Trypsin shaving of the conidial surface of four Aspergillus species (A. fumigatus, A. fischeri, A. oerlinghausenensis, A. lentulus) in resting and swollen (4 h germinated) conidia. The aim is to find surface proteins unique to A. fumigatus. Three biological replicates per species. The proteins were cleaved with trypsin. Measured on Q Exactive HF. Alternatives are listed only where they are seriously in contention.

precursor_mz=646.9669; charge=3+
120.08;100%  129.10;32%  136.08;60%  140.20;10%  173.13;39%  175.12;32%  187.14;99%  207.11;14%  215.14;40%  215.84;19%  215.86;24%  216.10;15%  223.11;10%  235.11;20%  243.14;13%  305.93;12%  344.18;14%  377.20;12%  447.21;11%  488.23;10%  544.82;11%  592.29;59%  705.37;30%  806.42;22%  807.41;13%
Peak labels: y_1 +R 175.12, y_3 +MA 377.20, y_5 +SQ 592.29, y_6 +I 705.37, y_7 +T 806.42, b_2 +TL 215.14, b_3 +E 344.18, y_4-NH3 488.23, a_2 187.14, internal-SQ 216.10, internal-LE 243.14, immonium F 120.08, immonium Y 136.08
Top candidate: TLEYSYNDFTISQMAR, very likely, 90%
PTMs: none
Formula: C85H127N21O29S
Calculated mass: 1937.8829 Da
Precursor error: -2.1 ppm